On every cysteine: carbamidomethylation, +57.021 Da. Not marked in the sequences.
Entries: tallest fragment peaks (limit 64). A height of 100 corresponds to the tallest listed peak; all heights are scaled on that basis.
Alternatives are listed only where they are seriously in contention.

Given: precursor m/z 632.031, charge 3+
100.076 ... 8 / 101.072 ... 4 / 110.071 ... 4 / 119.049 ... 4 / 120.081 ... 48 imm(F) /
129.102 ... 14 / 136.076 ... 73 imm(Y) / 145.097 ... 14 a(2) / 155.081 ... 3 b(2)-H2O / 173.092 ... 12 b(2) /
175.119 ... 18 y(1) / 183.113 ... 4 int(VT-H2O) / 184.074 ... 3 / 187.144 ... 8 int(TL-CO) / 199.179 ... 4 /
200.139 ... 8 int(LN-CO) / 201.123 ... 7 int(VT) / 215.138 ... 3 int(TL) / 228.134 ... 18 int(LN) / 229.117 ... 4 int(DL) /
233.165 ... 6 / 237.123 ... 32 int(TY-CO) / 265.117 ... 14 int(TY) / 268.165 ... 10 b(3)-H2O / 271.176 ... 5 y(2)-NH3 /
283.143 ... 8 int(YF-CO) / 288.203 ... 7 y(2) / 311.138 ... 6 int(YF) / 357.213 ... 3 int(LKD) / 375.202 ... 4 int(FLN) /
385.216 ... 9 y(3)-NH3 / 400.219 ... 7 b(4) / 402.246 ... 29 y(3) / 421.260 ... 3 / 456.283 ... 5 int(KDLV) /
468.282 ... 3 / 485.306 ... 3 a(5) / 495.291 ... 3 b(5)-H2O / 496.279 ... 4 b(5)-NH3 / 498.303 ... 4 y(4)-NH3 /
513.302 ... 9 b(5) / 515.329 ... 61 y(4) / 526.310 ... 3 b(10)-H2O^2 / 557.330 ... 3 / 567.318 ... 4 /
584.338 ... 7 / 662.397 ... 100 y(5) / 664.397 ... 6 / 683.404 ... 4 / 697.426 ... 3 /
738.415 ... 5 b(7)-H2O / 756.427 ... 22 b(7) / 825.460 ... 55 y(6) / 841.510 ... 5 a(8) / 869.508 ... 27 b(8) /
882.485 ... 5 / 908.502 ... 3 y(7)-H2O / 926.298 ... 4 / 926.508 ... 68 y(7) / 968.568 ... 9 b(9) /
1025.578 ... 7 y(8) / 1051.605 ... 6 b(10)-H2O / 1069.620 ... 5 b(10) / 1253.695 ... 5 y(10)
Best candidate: ATLNLKDLVTYFLNLR
Reliability: 99%
Molecular formula: C88H144N22O24
Theoretical neutral mass: 1893.0724 Da
Bonds covered: 13 of 15
Protein: Acid sphingomyelinase-like phosphodiesterase 3b (Smpdl3b, P58242)
Residues: 330-345
Organism: Mus musculus

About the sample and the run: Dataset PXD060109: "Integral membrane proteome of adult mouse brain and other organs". The sample was obtained from Mus musculus. The sample: genotype: wild type; material: lung; extract: integral membrane fraction (carbonate-extracted); time: adult. Digested with trypsin.